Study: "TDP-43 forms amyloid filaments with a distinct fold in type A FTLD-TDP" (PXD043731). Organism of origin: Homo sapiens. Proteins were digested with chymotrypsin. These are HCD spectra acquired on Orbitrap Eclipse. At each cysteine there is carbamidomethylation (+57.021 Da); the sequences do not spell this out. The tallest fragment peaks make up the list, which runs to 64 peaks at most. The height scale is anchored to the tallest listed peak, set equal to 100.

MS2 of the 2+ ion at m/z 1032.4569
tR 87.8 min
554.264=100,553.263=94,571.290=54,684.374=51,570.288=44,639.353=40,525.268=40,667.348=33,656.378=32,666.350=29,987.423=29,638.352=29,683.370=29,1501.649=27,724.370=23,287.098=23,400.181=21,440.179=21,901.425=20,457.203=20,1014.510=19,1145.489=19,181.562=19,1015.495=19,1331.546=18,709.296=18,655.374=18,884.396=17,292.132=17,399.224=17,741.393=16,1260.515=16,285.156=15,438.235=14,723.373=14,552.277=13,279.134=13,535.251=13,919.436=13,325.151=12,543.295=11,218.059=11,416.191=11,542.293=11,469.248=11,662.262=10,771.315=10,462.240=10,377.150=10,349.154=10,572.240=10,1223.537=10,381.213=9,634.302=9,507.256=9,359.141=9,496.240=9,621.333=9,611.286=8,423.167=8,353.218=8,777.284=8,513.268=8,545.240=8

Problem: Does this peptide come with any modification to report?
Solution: None.

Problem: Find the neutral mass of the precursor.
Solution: M = (m/z − 1.00728) × 2 = 2062.899 Da.

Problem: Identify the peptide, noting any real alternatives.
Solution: SGMTSVGLADGTPIDMDHPY
Confidence: 0.99

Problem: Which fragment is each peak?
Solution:
- y2, 279.134
- a4, 349.154
- b4-H2O, 359.141
- b4, 377.150
- y3, 416.191
- b6-H2O, 545.240
- y5, 662.262
- y6, 777.284
- b18-H2O^2+, 884.396
- y8, 987.423
- y10, 1145.489
- y11, 1260.515
- y12, 1331.546
- y14, 1501.649